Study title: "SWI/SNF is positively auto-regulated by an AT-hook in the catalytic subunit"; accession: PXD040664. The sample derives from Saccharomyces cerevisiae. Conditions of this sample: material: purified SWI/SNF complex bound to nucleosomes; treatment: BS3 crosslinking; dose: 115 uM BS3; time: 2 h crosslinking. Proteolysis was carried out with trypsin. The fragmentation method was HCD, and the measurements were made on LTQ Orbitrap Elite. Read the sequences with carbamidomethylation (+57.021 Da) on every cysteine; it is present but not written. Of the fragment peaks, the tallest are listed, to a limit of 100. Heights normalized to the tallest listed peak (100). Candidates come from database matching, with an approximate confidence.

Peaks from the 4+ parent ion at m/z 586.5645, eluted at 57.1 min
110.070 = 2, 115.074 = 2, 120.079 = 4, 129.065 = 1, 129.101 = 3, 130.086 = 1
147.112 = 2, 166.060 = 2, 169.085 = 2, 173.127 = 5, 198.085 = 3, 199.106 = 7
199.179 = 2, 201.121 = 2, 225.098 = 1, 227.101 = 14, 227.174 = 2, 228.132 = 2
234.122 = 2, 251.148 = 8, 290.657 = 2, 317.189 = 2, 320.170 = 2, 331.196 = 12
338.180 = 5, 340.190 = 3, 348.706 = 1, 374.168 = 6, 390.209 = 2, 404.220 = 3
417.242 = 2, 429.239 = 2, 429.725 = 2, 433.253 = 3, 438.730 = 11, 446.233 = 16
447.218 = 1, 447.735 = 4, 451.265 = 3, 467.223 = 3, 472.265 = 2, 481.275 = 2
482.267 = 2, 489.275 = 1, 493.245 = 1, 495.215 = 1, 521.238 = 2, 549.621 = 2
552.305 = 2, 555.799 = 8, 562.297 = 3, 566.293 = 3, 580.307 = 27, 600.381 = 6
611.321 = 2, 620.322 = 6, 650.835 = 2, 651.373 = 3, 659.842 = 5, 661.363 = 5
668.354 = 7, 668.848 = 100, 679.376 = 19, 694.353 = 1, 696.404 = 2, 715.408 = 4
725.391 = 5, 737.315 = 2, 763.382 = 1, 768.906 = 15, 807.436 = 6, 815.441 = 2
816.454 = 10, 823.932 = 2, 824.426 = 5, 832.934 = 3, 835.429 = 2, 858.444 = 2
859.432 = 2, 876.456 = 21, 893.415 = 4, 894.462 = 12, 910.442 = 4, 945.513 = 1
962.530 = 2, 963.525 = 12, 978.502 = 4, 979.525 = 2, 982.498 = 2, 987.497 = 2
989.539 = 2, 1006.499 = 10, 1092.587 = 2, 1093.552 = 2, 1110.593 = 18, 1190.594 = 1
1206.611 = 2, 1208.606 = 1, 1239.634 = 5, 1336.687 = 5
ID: IHSIEVQSLPEFFTN[+0.9840]RIPSK
Match probability: 0.99
PTMs: deamidation on N15 | Calculated mass: 2342.2270 Da | Mass error: +0.8 ppm | Bonds covered: 16 of 19 | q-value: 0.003 | Source protein: SWI/SNF complex subunit SWI3 (SWI3, P32591) | Residues: 319-338 | Species: Saccharomyces cerevisiae | Precursor neutral mass: 2342.229 Da
Annotation:
147.112,y1+
331.196,y3+
600.381,y5+
715.408,y6+
816.454,y7+
963.525,y8+
482.267,y8++
1110.593,y9+
555.799,y9++
1239.634,y10+
620.322,y10++
1336.687,y11+
668.848,y11++
446.233,y11+++
725.391,y12++
768.906,y13++
832.934,y14++
251.148,b2+
338.180,b3+
451.265,b4+
580.307,b5+
290.657,b5++
679.376,b6+
340.190,b6++
807.436,b7+
404.220,b7++
894.462,b8+
447.735,b8++
129.101,y1-H2O+
130.086,y1-NH3+
945.513,y8-H2O+
1092.587,y9-H2O+
1093.552,y9-NH3+
611.321,y10-H2O++
659.842,y11-H2O++
823.932,y14-H2O++
824.426,y14-NH3++
320.170,b3-H2O+
433.253,b4-H2O+
562.297,b5-H2O+
661.363,b6-H2O+
876.456,b8-H2O+
438.730,b8-H2O++
989.539,b9-H2O+
173.127,SI-CO internal
199.106,PE-CO internal
201.121,SI internal
225.098,HS internal
227.101,PE internal
228.132,VQ internal
374.168,PEF internal
467.223,HSIE internal
521.238,PEFF internal
737.315,PEFFTN[+0.9840] internal
110.070,Imm-H
120.079,Imm-F